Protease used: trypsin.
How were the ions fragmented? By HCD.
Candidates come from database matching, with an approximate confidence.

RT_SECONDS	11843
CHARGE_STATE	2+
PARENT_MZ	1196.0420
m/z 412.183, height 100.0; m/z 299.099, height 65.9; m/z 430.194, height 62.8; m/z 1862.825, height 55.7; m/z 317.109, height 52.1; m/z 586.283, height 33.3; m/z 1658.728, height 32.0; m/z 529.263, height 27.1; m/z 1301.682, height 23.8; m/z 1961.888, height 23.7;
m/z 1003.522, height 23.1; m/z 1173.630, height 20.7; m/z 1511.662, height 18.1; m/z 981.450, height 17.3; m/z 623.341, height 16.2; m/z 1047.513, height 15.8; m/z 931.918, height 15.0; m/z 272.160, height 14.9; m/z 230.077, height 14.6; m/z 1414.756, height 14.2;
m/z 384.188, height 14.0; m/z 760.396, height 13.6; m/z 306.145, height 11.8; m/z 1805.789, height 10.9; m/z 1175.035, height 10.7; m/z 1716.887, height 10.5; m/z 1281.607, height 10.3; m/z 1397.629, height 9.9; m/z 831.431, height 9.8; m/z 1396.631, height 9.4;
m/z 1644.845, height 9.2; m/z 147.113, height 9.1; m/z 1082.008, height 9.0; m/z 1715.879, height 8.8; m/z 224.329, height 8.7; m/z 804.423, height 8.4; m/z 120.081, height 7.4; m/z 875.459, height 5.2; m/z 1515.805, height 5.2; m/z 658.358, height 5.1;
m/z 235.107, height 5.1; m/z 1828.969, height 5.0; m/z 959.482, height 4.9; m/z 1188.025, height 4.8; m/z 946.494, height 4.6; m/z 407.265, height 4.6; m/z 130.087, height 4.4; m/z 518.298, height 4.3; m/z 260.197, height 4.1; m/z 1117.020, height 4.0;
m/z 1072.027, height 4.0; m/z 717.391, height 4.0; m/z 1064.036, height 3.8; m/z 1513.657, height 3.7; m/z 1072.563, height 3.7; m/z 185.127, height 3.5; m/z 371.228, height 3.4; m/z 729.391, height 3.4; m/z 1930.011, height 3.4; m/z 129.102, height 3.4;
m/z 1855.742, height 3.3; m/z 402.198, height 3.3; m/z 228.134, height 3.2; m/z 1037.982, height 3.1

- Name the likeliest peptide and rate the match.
  1. (carb)-DASIVGFFDDSFSEAHSEFLK [almost certain, 99%]

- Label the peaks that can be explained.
  F immonium 120.08
y1-H2O 129.10
y1-NH3 130.09
y1 147.11
b2 230.08
internal SF 235.11
y2 260.20
internal ASI 272.16
b3-H2O 299.10
b3 317.11
internal ASIV 371.23
a4 402.20
y3 407.27
b4-H2O 412.18
b4 430.19
y4-H2O 518.30
b5 529.26
b6 586.28
y5 623.34
y6 760.40
y7 831.43
y16++ 931.92
y17++ 981.45
y18++ 1037.98
y9 1047.51
y20++ 1117.02
y11 1281.61
y12 1396.63
y12 isotope 1397.63
y13 1511.66
y14 1658.73
y15 1805.79
y16 1862.83
y17 1961.89